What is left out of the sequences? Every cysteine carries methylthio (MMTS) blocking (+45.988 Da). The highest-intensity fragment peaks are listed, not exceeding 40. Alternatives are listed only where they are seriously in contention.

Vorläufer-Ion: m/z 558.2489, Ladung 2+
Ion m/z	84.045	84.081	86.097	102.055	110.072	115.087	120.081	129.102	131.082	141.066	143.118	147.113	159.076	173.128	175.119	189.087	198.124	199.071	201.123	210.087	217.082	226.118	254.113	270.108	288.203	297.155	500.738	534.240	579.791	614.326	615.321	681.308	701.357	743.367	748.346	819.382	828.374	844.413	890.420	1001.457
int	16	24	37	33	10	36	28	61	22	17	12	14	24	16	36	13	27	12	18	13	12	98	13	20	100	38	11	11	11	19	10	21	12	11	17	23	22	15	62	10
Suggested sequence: ASEFFEEEK (confidence 99%)
Molecular formula: C50H70N10O19
Precursor error: +1.2 ppm
Share of listed intensity explained: 31%
Bonds covered: 5 of 8
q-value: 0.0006
From protein: PHD finger protein 3 (PHF3, Q92576)
Observed mass: 1114.483 Da
Ion assignments: Imm-E-H2O at 84.045, Imm-K-NH3 at 84.081, Imm-E at 102.055, Imm-F at 120.081, y1-H2O at 129.102, a2 at 131.082, b2-H2O at 141.066, y1 at 147.113, b2 at 159.076, b3-H2O at 270.108, y4 at 534.240, y5 at 681.308, y6 at 828.374

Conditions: The biological material was derived from Homo sapiens. Sample conditions: strain: HEK293T; material: cells (anti-FLAG immunoprecipitate); time: 48 h after transfection. Proteolysis: trypsin. Spectra were acquired by HCD fragmentation; the instrument was Q Exactive.